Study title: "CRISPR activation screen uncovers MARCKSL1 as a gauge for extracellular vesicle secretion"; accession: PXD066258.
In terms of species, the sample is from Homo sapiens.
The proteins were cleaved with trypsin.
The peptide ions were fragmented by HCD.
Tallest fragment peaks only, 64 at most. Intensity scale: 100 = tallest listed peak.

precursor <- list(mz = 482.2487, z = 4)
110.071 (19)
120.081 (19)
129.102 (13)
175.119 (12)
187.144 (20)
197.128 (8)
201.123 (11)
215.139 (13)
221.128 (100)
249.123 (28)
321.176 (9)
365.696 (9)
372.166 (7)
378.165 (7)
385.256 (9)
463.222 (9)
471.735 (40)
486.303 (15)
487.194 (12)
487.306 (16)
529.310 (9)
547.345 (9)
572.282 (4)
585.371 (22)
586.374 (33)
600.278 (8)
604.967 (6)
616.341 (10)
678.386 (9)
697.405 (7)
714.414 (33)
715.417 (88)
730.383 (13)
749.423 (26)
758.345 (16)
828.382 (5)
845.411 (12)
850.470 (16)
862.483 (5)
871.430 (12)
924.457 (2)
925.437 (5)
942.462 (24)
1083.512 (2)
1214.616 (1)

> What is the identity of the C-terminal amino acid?
Arginine [R].

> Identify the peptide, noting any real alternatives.
IDSFHITGLPDNSEKPR, firm

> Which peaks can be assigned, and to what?
110.071: imm H
120.081: imm F
175.119: y1
201.123: a2
365.696: y6++
372.166: internal SFH
463.222: b4
471.735: y8++
487.194: internal DSFH
529.310: y4
572.282: a5
600.278: b5
604.967: y16+++
616.341: y5
730.383: y6
828.382: y7-NH3
845.411: y7
871.430: b8
924.457: y8-H2O
925.437: y8-NH3
942.462: y8

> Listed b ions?
b4, b5 and b8.